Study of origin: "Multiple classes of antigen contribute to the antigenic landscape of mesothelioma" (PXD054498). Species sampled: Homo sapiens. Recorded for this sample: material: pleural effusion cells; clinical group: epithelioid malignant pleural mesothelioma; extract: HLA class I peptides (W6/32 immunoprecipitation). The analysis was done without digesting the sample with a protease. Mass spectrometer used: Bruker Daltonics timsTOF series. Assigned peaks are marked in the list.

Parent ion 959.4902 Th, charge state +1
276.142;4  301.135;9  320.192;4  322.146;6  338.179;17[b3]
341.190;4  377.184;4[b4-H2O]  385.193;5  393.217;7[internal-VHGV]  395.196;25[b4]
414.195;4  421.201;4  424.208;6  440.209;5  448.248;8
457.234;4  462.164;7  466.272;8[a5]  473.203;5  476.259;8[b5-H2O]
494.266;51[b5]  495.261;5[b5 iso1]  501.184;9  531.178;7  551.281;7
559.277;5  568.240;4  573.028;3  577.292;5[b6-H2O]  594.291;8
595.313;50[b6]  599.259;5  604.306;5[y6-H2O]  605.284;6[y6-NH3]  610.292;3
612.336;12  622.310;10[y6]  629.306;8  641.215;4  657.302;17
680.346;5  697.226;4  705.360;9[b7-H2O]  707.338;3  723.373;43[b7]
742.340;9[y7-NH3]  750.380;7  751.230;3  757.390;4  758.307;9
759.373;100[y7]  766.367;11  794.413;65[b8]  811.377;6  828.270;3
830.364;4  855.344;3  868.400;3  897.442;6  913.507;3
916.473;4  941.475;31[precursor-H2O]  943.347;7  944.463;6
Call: TVHGVTQAF
Estimated confidence: 0.99
Mods: none
Molecular formula: C43H66N12O13
Calculated monoisotopic mass: 958.4872 Da
Precursor mass error: -4.5 ppm
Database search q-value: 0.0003
Protein match: Required for excision 1-B domain-containing protein (REX1BD, Q96EN9)
Location: 103-111
Protein's organism: Homo sapiens
Residues whose order the peaks leave open: T1-V2